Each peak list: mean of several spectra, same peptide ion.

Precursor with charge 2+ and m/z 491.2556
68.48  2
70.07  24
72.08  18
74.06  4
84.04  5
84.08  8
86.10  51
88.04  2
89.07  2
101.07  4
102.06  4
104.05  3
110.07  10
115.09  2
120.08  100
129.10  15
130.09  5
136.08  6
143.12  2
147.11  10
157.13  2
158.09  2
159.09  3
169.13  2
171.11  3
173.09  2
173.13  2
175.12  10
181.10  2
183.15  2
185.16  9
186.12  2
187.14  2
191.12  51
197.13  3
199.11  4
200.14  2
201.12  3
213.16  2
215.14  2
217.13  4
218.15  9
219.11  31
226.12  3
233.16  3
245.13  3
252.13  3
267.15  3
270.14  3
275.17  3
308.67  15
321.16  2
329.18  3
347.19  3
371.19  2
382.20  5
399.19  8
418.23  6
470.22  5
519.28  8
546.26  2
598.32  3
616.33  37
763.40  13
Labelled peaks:
  147.11 y(1) +K
  218.15 y(2) +A
  347.19 y(3) +E
  418.23 y(4) +A
  519.28 y(5) +T
  616.33 y(6) +P
  308.67 y(6)^2+
  763.40 y(7) +F
  382.20 y(7)^2+
  219.11 b(2) +AF
  129.10 y(1)-18
  130.09 y(1)-17
  200.14 y(2)-18
  201.12 y(2)-17
  329.18 y(3)-18
  598.32 y(6)-18
  191.12 a(2)
  171.11 int. PT-28
  173.09 int. TA
  181.10 int. PT-18
  199.11 int. PT
  217.13 int. FP-28
  245.13 int. FP
  252.13 int. PTA-18
  270.14 int. PTA
  399.19 int. PTAE
  470.22 int. PTAEA
  70.07 imm(P)
  74.06 imm(T)
  84.04 imm(E-18)
  84.08 imm(K-17)
  102.06 imm(E)
  120.08 imm(F)
Potential peptides: {"AFFPTAEAK": "99%"}
Calculated mass: 980.4967 Da
Bond coverage: 7 of 8
Protein match: Protease 3 (ptrA, P05458)
Position in protein: 834-842

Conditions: The sample was prepared from Escherichia coli. Fragmentation type: HCD.